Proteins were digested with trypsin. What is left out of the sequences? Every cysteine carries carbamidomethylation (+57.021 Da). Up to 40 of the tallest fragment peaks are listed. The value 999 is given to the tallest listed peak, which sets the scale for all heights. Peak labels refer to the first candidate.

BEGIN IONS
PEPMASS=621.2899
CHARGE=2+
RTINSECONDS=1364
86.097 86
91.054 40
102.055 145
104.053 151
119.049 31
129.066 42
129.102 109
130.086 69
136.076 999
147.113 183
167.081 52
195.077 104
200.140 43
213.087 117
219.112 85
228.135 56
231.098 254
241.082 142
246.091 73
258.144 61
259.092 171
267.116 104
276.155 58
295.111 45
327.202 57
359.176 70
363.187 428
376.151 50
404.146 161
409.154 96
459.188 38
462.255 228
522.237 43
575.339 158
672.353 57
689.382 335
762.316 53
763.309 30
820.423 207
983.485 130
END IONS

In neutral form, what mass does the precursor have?
Evaluating 2 × (m/z − 1.00728) gives 1240.565 Da.

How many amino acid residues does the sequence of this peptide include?
Number of residues: 10.

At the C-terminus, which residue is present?
K, lysine.

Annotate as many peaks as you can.
mz,ion
86.097,Imm-L/I
102.055,a1
104.053,Imm-M
129.102,y1-H2O
130.086,y1-NH3
136.076,Imm-Y
147.113,y1
200.140,int. NL-CO
228.135,int. NL
231.098,a2
241.082,b2-H2O
246.091,int. MN
258.144,y2-H2O
259.092,b2
267.116,int. YM-CO
276.155,y2
295.111,int. YM
327.202,int. NLV
359.176,int. MNL
363.187,y3
404.146,b3-H2O
409.154,int. YMN
462.255,y4
522.237,int. YMNL
575.339,y5
672.353,y6-NH3
689.382,y6
762.316,b6-H2O
820.423,y7
983.485,y8

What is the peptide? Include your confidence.
* EEYMNLVSEK: confident